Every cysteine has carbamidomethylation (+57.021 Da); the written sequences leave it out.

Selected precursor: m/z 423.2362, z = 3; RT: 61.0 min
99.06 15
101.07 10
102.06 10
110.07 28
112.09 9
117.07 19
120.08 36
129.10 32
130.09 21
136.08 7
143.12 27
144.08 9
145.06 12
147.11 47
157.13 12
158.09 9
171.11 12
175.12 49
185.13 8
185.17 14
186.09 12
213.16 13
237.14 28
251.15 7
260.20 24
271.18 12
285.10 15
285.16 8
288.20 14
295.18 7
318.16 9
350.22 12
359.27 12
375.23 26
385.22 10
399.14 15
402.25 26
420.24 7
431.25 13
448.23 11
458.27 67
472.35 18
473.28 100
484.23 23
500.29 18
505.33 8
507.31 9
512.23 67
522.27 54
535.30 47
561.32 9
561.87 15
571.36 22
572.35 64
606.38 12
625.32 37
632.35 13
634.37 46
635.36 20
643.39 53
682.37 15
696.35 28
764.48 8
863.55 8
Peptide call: HM(ox)GGILAVANIR (firm)
Modified residues: oxidation on M2
Matched intensity: 42%
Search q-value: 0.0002
Species: Homo sapiens
Peaks accounted for:
| m/z | ion |
|---|---|
| 110.07 | imm(H) |
| 112.09 | imm(R-NH3) |
| 158.09 | y1-NH3 |
| 175.12 | y1 |
| 271.18 | y2-NH3 |
| 285.10 | b2 |
| 285.16 | internal VAN |
| 288.20 | y2 |
| 385.22 | y3-NH3 |
| 399.14 | b4 |
| 402.25 | y3 |
| 448.23 | b5-CH4SO |
| 473.28 | y4 |
| 484.23 | a5 |
| 512.23 | b5 |
| 561.32 | b6-CH4SO |
| 572.35 | y5 |
| 625.32 | b6 |
| 632.35 | b7-CH4SO |
| 643.39 | y6 |
| 696.35 | b7 |
Likely co-fragmented peptide: VHIGQVIM(ox)SIR (3+, m/z 423.58): b2 237.14, b3 350.22, y3 375.23, y4 522.27, b5 535.30, b6 634.37, y5 635.36

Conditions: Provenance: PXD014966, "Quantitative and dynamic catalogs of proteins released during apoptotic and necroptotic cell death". The sample was taken from Homo sapiens. The sample: time: 7 h; method: label-free. Digested with trypsin. Fragmentation technique: HCD.